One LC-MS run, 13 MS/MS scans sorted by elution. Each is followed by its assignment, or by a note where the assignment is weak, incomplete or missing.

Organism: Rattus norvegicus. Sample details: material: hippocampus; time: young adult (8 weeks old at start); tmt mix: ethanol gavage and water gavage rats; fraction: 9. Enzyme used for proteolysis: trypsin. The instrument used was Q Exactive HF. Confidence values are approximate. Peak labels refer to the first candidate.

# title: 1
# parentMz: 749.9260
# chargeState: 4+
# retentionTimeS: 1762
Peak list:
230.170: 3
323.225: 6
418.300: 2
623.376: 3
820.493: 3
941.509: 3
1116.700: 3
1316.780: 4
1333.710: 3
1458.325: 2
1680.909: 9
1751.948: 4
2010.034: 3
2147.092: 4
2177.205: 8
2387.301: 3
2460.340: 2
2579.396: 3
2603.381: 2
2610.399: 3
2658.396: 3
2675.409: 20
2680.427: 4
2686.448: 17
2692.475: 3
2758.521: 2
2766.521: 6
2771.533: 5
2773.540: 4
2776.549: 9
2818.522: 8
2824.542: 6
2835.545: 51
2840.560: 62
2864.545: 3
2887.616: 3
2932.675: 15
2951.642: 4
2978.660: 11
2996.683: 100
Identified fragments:
  820.49 y5
  1680.91 y13
  1751.95 y14
  2010.03 y16
  2147.09 y17
  2579.40 y18
  418.30 b1
  1116.70 b4
  623.38 b5^2+
  1316.78 b6
  2177.21 b14
  2996.68 parent
Candidates:
1. [TMTpro]-IK[TMTpro]HEEAPGHRPTTNPNASK[TMTpro] | 90%
Matched intensity: 36%

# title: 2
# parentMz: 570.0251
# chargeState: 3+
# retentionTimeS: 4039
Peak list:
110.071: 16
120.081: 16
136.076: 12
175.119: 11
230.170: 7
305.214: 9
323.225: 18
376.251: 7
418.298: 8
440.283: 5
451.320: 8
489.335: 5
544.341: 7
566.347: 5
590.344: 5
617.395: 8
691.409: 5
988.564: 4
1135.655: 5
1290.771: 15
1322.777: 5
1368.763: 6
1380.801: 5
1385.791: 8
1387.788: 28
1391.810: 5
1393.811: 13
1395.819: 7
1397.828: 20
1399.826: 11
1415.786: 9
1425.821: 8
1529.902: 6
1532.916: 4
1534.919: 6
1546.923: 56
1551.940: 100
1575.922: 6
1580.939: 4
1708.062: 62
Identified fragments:
  175.12 y1
  1290.77 y8
  418.30 b1
  489.34 b2
  617.40 b3
  1708.06 parent
  305.21 intact tag
Candidates:
1. [TMTpro]-LAQLEK[TMTpro]ELR | 50%

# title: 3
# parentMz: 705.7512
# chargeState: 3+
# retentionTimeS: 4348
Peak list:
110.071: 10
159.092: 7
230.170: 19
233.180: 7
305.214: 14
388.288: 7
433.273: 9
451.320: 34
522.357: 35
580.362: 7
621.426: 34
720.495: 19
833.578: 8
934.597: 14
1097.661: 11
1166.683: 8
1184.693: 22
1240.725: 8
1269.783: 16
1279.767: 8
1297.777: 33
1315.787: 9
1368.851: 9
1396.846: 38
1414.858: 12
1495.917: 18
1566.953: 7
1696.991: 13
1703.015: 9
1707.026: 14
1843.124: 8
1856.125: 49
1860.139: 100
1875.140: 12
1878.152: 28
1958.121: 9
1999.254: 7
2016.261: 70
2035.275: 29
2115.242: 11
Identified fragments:
  451.32 y1
  522.36 y2
  621.43 y3
  720.50 y4
  833.58 y5
  433.27 b1
  934.60 b3-H3PO4
  1097.66 b4-H3PO4
  1184.69 b5-H3PO4
  1297.78 b6-H3PO4
  1396.85 b7-H3PO4
  1495.92 b8-H3PO4
  1566.95 b9-H3PO4
  2115.24 parent
  305.21 intact tag
Candidates:
1. [TMTpro]-QK[TMTpro]S[Phospho]YSLVVAK[TMTpro] | 85%
2. [TMTpro]-QK[TMTpro]SYS[Phospho]LVVAK[TMTpro] | 15%
Matched intensity: 39%

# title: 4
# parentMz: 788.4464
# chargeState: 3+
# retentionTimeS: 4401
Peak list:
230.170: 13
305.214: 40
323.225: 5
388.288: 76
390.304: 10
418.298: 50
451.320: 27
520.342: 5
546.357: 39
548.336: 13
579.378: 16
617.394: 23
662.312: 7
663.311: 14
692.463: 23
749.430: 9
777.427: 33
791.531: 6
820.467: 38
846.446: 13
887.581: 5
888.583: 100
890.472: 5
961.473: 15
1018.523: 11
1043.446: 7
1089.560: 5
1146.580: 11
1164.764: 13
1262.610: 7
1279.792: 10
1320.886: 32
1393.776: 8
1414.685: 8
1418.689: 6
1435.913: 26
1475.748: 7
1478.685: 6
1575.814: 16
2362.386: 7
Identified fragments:
  451.32 y1
  579.38 y2
  692.46 y3
  791.53 y4
  888.58 y5
  1320.89 y6
  1435.91 y7
  418.30 b1
  546.36 b2
  617.39 b3
  777.43 b4
  1043.45 b6
  1475.75 b7
  390.30 a1
  749.43 a4
  520.34 int. DK[TMTpro]-CO
  548.34 int. DK[TMTpro]
  305.21 intact tag
Candidates:
1. [TMTpro]-LQAC[Carbamidomethyl]C[Trioxidation]DK[TMTpro]PVLQK[TMTpro] | 90%
Matched intensity: 61%

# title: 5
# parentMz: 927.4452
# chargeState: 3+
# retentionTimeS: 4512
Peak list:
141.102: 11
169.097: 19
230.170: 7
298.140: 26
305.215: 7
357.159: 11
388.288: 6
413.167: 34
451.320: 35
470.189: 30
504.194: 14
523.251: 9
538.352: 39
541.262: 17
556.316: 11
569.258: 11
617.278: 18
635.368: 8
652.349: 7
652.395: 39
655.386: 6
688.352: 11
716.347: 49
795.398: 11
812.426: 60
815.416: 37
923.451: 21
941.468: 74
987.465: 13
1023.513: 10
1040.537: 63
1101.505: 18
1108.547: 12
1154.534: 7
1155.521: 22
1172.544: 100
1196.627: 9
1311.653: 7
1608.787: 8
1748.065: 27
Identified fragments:
  451.32 y1
  538.35 y2
  652.40 y3
  812.43 y4
  941.47 y5
  1040.54 y6
  1196.63 y8
  1311.65 y9
  1608.79 y12
  357.16 b3
  504.19 b4
  617.28 b5
  716.35 b6
  815.42 b7
  987.47 b9
  1101.51 b10
  1172.54 b11
  635.37 y3-NH3
  795.40 y4-NH3
  923.45 y5-H2O
  1023.51 y6-NH3
  652.35 b6-CH4SO
  1108.55 b11-CH4SO
  1154.53 b11-H2O
  1155.52 b11-NH3
  688.35 a6
  141.10 int. AP-CO
  169.10 int. AP
  298.14 int. PAE
  413.17 int. PAED
  470.19 int. PAEDG
  556.32 int. PVM[Oxidation]LV
  569.26 int. PAEDGV
  655.39 int. PVM[Oxidation]LVV
  305.22 intact tag
Candidates:
1. C[Carbamidomethyl]PVM[Oxidation]LVVGDNAPAEDGVVEC[Carbamidomethyl]NSK[TMTpro] | 98%
Matched intensity: 93%

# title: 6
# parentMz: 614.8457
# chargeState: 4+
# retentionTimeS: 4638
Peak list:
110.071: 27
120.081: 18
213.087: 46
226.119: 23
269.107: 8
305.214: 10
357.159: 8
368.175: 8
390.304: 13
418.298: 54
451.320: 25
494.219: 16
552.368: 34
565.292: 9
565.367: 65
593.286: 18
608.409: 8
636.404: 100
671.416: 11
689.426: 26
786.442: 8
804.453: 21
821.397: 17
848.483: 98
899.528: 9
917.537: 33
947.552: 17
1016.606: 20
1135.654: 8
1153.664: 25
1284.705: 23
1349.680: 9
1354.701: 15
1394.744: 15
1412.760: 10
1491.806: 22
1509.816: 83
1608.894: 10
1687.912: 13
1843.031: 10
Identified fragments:
  451.32 y1
  552.37 y2
  689.43 y3
  804.45 y4
  917.54 y5
  1016.61 y6
  1153.66 y7
  1284.71 y8
  1412.76 y9
  1509.82 y10
  1608.89 y11
  418.30 b1
  565.37 b2
  636.40 b3
  848.48 b5
  947.55 b6
  671.42 y3-H2O
  786.44 y4-H2O
  899.53 y5-H2O
  1135.65 y7-H2O
  1394.74 y9-H2O
  1491.81 y10-H2O
  390.30 a1
  608.41 a3
  213.09 int. PD
  226.12 int. PQ
  269.11 int. MH
  357.16 int. PQM
  368.18 int. MHV
  494.22 int. PQMH
  593.29 int. PQMHV
  110.07 immonium H
  120.08 immonium F
  305.21 intact tag
Candidates:
1. [TMTpro]-IFAPDVPQMHVIDHTK[TMTpro] | 99%
Matched intensity: 93%

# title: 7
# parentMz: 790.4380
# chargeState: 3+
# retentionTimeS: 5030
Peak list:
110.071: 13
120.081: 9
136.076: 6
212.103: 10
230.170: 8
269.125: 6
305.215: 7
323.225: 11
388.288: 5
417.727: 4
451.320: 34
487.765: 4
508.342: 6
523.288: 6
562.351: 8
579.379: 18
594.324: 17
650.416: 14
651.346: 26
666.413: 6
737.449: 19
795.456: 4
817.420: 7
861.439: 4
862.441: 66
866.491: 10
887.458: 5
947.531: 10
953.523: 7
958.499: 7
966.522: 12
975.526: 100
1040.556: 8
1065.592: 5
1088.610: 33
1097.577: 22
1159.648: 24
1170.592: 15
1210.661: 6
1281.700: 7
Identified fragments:
  451.32 y1
  579.38 y2
  650.42 y3
  737.45 y4
  866.49 y5
  953.52 y6
  1040.56 y7
  1097.58 y8
  1210.66 y9
  1281.70 y10
  523.29 b2
  594.32 b3
  651.35 b4
  862.44 b6
  975.53 b7
  1088.61 b8
  1159.65 b9
  562.35 y2-NH3
  958.50 b7-NH3
  947.53 a7
  212.10 int. PN
  269.13 int. GPN
  305.22 intact tag
Candidates:
1. [TMTpro]-SMAGPNLIAIGSSESAQK[TMTpro] | 99%
Matched intensity: 79%

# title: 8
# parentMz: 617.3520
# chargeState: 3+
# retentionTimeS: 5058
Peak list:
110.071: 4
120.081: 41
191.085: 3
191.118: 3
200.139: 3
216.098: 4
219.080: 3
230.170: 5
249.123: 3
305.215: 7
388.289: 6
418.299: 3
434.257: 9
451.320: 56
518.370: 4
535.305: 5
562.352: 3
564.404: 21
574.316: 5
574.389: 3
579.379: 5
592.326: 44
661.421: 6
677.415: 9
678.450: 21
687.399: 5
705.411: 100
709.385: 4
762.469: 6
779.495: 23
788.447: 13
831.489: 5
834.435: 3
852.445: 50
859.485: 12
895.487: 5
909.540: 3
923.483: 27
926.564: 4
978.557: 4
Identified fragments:
  451.32 y1
  564.40 y2
  678.45 y3
  779.50 y4
  926.56 y5
  434.26 b1
  535.31 b2
  592.33 b3
  705.41 b4
  852.45 b5
  923.48 b6
  661.42 y3-NH3
  762.47 y4-NH3
  909.54 y5-NH3
  574.32 b3-H2O
  687.40 b4-H2O
  788.45 b5-CH4SO
  834.44 b5-H2O
  859.49 b6-CH4SO
  677.42 a4
  895.49 a6
  191.09 int. M[Oxidation]A-CO
  216.10 int. TN
  219.08 int. M[Oxidation]A
  249.12 int. FT
  120.08 immonium F
  305.22 intact tag
Candidates:
1. [TMTpro]-ETGLM[Oxidation]AFTNLK[TMTpro] via the M+1 peak | 99%
Matched intensity: 90%

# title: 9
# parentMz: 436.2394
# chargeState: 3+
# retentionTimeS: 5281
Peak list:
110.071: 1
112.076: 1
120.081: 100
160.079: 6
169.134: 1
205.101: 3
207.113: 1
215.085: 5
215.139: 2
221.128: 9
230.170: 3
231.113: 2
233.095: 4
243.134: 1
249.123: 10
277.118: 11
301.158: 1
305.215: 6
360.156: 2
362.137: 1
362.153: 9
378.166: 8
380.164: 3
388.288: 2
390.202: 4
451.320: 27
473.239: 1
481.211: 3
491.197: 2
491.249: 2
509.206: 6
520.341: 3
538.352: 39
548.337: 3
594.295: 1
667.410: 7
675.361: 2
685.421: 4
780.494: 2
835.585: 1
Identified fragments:
  451.32 y1
  538.35 y2
  685.42 y3
  233.10 b2
  380.16 b3
  509.21 b4
  520.34 y2-H2O
  667.41 y3-H2O
  780.49 y4-H2O
  215.09 b2-H2O
  362.15 b3-H2O
  491.20 b4-H2O
  205.10 a2
  481.21 a4
  215.14 int. EL-CO
  221.13 int. TF-CO
  231.11 int. TF-H2O
  243.13 int. EL
  249.12 int. TF
  277.12 int. FE
  360.16 int. TFE-H2O
  378.17 int. TFE
  390.20 int. FEL
  491.25 int. TFEL
  120.08 immonium F
  305.22 intact tag
Candidates:
1. MTFELFSK[TMTpro] | 99%
Matched intensity: 91%

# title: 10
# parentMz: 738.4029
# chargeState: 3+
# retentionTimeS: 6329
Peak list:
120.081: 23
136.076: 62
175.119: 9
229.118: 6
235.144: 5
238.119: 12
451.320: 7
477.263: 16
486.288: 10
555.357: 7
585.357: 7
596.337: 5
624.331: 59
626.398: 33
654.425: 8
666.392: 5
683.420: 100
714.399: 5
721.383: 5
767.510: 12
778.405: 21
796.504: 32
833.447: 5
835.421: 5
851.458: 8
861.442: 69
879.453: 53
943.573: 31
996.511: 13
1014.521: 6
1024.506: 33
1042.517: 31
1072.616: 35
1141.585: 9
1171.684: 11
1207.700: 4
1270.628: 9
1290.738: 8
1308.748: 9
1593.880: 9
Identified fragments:
  175.12 y1
  626.40 y6
  683.42 y7
  796.50 y8
  943.57 y9
  1072.62 y10
  1171.68 y11
  477.26 b2
  624.33 b3
  721.38 b4
  778.41 b5
  879.45 b6
  1042.52 b7
  1141.59 b8
  1270.63 b9
  666.39 y7-NH3
  861.44 b6-H2O
  1024.51 b7-H2O
  596.34 a3
  851.46 a6
  1014.52 a7
  229.12 int. VE
  120.08 immonium F
  136.08 immonium Y
Candidates:
1. [TMTpro]-GDFPGTYVEFLGPVALAR | 90%
Matched intensity: 84%

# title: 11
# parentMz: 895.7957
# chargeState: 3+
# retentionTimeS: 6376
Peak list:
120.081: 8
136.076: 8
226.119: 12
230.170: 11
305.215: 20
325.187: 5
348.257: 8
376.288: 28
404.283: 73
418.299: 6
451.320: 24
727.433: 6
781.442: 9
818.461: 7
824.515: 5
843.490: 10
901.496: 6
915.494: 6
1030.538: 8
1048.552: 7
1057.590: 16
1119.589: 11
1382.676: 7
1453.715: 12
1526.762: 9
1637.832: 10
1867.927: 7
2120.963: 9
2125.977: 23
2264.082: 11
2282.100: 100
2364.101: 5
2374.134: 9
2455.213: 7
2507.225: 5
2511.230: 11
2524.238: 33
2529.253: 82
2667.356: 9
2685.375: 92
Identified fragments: no assignments
Candidates: unassigned

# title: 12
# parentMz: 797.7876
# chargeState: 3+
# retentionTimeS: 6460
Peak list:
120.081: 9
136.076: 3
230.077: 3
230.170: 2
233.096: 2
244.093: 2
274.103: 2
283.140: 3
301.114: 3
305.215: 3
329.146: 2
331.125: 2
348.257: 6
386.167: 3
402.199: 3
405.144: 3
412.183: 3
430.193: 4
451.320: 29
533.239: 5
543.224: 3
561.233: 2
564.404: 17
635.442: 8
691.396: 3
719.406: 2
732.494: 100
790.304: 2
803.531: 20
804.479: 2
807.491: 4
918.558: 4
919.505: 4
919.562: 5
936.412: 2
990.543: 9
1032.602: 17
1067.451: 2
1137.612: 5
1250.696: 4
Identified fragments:
  451.32 y1
  564.40 y2
  807.49 y5
  691.40 b4
  804.48 b5
  919.51 b6
  990.54 b7
  1137.61 b8
  1250.70 b9
  348.26 a1
  244.09 int. GAD
  120.08 immonium F
  136.08 immonium Y
  305.22 intact tag
Candidates:
1. [TMTpro]-ALSDIDAFIAYVGADLK[TMTpro] via the M+1 peak | 98%
Matched intensity: 33%

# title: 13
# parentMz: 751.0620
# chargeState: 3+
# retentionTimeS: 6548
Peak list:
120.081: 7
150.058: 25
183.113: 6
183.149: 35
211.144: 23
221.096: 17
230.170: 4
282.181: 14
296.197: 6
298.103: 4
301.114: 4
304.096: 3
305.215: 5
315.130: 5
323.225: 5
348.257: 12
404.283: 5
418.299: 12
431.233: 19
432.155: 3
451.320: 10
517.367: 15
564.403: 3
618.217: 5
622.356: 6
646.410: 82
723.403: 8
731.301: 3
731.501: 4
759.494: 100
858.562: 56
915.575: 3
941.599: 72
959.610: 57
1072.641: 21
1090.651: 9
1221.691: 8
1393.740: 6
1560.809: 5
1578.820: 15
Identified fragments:
  150.06 y1
  221.10 y2
  431.23 y4
  418.30 b1
  517.37 b2
  646.41 b3
  759.49 b4
  858.56 b5
  959.61 b6
  1090.65 b7
  1221.69 b8
  1393.74 b10
  1578.82 b12
  941.60 b6-H2O
  1072.64 b7-H2O
  1560.81 b12-H2O
  731.50 a4
  183.15 int. LP-CO
  211.14 int. LP
  282.18 int. PIA
  301.11 int. GDQ
  304.10 int. MGD
  315.13 int. QGE
  432.16 int. MGDQ
  305.22 intact tag
Candidates:
1. [TMTpro]-LVELVTMMGDQGELPIAM | 99%
Matched intensity: 88%